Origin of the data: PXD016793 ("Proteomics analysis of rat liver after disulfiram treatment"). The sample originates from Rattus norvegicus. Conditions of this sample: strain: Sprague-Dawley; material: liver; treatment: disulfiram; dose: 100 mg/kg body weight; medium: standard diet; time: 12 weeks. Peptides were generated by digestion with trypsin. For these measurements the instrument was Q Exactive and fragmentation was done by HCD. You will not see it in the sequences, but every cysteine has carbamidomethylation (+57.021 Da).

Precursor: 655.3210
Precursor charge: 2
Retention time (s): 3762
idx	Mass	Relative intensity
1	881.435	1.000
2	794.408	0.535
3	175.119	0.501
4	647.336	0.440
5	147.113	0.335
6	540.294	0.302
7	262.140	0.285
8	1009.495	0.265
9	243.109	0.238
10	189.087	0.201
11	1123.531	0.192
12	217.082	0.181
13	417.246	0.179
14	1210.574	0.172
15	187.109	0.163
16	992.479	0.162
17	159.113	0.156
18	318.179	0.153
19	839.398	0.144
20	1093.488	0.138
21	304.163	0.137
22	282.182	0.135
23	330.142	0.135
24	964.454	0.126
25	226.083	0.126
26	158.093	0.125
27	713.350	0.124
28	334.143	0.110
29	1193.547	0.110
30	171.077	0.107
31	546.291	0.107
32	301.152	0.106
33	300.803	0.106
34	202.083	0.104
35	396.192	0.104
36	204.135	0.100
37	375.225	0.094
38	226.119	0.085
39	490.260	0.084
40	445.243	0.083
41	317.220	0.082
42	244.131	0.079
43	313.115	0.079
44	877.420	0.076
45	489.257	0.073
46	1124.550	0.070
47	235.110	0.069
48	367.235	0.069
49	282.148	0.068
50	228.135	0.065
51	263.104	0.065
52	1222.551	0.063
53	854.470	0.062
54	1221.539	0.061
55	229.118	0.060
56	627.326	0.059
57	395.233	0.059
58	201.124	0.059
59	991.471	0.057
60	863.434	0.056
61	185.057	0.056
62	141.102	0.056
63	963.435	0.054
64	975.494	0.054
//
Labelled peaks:
ion	m/z
y1-NH3	158.093
a2	159.113
y1	175.119
b2	187.109
int. SN	202.083
int. SF	235.110
int. NQ	243.109
b3	301.152
y2	304.163
int. SNQ	330.142
y3	417.246
y4	546.291
y5	647.336
y6	794.408
y7-H2O	863.434
y7	881.435
y8-NH3	992.479
y8	1009.495
y9	1123.531
y10-NH3	1193.547
y10	1210.574
Top candidate: VSNQSFTEIER, 0.99
Modifications: none
Chemical formula: C55H88N16O21
Calculated monoisotopic mass: 1308.6310 Da
Error: -2.7 ppm
Cleavages seen: 10 of 10
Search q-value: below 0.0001
Residues the ladder does not order: none